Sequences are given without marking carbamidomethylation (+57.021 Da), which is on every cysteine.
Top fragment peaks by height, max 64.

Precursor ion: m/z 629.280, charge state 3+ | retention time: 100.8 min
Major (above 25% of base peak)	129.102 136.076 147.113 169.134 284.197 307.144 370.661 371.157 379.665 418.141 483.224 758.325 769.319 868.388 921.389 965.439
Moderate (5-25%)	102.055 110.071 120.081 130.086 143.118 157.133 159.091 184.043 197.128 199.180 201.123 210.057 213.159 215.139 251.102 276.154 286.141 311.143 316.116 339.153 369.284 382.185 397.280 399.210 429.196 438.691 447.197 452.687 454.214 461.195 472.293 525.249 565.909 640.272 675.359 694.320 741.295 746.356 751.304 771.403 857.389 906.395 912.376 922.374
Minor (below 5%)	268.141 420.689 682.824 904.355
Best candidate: QRNPM[Oxidation]DYPVEDAFCK
Assignment confidence: very strong
Runners-up: none close
Calculated monoisotopic mass: 1884.8135 Da
Intensity explained: 70%
Taxon: Homo sapiens
Annotated peaks: 136.08 is imm Y; 965.44 is y(8); 758.33 is b(6); 483.22 is y(8)++; 769.32 is y(6); 370.66 is b(6)-H2O++; 868.39 is y(7); 147.11 is y(1); 169.13 is internal-PV-CO; 921.39 is b(7); 379.67 is b(6)++; 129.10 is y(1)-H2O; 371.16 is b(6)-NH3++; 307.14 is y(2); 640.27 is y(5); 102.06 is imm E; 120.08 is imm F; 741.30 is b(6)-NH3; 130.09 is y(1)-NH3; 461.20 is b(7)++; 399.21 is b(3); 525.25 is y(4); 857.39 is b(7)-CH4SO; 197.13 is internal-PV; 382.19 is b(3)-NH3; 454.21 is y(3); 452.69 is b(7)-NH3++; 316.12 is internal-EDA; 751.30 is y(6)-H2O; 904.36 is b(7)-NH3; 268.14 is b(2)-NH3

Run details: Origin (species): Homo sapiens. Experimental condition: material: colorectal tissue, microdissected cells (FFPE); clinical group: cancer. The proteins had been digested by trypsin. The experiment used HCD for fragmentation.